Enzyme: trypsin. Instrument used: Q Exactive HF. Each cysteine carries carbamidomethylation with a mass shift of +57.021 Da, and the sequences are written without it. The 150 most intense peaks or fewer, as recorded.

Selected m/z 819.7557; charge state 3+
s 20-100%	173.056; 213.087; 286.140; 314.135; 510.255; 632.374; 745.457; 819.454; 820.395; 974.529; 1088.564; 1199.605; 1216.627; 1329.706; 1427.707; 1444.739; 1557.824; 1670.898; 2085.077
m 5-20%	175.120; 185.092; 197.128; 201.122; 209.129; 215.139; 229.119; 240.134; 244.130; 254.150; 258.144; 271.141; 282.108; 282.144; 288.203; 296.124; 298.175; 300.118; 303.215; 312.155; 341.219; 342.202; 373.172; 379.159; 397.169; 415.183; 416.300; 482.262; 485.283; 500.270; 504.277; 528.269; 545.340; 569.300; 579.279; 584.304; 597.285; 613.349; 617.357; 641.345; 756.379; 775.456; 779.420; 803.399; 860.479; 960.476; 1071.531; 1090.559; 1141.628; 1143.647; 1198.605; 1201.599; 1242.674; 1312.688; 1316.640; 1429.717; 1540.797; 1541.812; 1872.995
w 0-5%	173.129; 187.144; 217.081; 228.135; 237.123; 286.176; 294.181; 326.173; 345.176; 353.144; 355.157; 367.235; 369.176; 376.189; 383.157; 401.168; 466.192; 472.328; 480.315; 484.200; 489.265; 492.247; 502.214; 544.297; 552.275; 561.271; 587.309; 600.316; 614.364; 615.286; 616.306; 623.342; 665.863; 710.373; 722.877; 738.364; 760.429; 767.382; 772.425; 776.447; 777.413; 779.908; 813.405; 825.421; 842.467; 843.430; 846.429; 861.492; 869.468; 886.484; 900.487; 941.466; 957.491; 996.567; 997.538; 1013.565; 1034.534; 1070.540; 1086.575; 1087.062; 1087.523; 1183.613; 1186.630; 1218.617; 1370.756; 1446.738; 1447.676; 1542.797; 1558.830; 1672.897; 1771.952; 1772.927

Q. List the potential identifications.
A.
* [Carbamyl]-EISPDTTLLDLQNNDISELRK | 90%

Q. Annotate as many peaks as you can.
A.
b1 173.06
int. IS-CO 173.13
int. SP 185.09
int. TL-CO 187.14
int. TL-H2O 197.13
int. IS 201.12
int. PD 213.09
int. TL 215.14
int. DT 217.08
int. LD 229.12
a2 258.14
int. SPD-H2O 282.11
b2 286.14
int. PDT-H2O 296.12
int. ISP 298.18
int. SPD 300.12
y2 303.22
int. PDT 314.14
int. LLD 342.20
a3 345.18
b3-H2O 355.16
b3 373.17
int. SPDT 401.17
int. PDTT 415.18
y3 416.30
int. PDTTL 528.27
y4 545.34
y5-H2O 614.36
y5 632.37
y12++ 722.88
y6 745.46
y13++ 779.42
y7-H2O 842.47
y7 860.48
y15++ 886.48
y8-NH3 957.49
y8 974.53
y18-NH3++ 1034.53
y9-NH3 1071.53
y19++ 1086.58
y9 1088.56
y10-H2O 1198.61
y10-NH3 1199.61
y10 1216.63
y11-NH3 1312.69
y11 1329.71
y12-NH3 1427.71
y12 1444.74
y13-NH3 1540.80
y13-NH3 isotope 1541.81
y13 1557.82
y13 isotope 1558.83
y14 1670.90
y15 1771.95
y16 1873.00
y18 2085.08